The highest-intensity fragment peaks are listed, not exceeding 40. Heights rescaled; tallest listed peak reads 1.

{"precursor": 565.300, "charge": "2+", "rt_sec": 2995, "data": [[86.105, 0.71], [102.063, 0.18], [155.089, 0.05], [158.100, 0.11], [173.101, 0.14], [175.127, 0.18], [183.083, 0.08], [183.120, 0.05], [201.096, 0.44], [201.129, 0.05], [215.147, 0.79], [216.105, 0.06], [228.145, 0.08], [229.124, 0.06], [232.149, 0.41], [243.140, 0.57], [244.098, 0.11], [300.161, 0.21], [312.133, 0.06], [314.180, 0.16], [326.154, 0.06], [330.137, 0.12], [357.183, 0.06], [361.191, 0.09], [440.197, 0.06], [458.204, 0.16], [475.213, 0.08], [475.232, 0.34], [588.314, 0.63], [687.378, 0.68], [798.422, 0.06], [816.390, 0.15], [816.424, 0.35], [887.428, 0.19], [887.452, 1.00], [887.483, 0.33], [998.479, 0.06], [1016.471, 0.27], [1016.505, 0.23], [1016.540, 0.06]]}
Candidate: IEAEVINEGR (very strong, 99%)
Monoisotopic mass: 1128.5775 Da
Share of listed intensity explained: 37%
Organism: Helicobacter pylori
Order not fixed by the main ion series: N7-R10
Matched peaks: 458.20 = y4-NH3, 475.23 = y4, 588.31 = y5, 687.38 = y6, 798.42 = y7-H2O, 816.42 = y7, 887.45 = y8, 998.48 = y9-H2O, 1016.51 = y9

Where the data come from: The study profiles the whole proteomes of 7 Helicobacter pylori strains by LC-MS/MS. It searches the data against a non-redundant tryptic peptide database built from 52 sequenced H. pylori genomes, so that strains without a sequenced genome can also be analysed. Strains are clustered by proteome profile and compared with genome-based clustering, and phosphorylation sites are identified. The sample: organism: Helicobacter pylori. Cleavage enzyme: trypsin.